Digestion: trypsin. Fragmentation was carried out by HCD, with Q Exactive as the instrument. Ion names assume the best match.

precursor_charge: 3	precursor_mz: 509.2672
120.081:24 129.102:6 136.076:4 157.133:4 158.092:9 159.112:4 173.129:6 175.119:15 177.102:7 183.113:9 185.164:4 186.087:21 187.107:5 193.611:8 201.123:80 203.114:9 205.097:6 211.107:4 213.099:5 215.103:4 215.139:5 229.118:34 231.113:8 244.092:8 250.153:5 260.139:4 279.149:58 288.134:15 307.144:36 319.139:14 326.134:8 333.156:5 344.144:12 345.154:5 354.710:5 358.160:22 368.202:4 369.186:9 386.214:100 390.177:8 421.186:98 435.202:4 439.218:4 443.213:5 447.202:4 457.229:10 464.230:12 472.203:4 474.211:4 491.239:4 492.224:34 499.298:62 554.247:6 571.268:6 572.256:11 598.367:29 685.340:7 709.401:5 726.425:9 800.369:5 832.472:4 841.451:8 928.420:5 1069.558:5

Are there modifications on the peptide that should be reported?
None.

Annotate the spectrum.
y1 175.119, y3 386.214, y3++ 193.611, y4 499.298, y4++ 250.153, y5 598.367, y6 726.425, y7 841.451, y9 1069.558, b2 229.118, b3 358.160, b4 457.229, b5 572.256, b6 685.340, b7 800.369, b8 928.420, y1-NH3 158.092, y3-H2O 368.202, y3-NH3 369.186, y6-NH3 709.401, b2-H2O 211.107, b4-H2O 439.218, b5-H2O 554.247, a2 201.123, internal VD-CO 187.107, internal VD 215.103, internal DQ 244.092, internal EVD-H2O 326.134, internal EVD 344.144, internal VDLD 443.213, internal DLDQ 472.203

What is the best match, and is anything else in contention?
1. DLEVDLDQVLPNR, 99%

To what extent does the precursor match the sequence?
The theoretical value, m/z 509.2667, yields a relative error of +0.9 ppm.

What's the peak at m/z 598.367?
m/z 598.367 is y5: the last 5 residues (VLPNR), charge 1+.

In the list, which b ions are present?
b2, b3, b4, b5, b6, b7 and b8.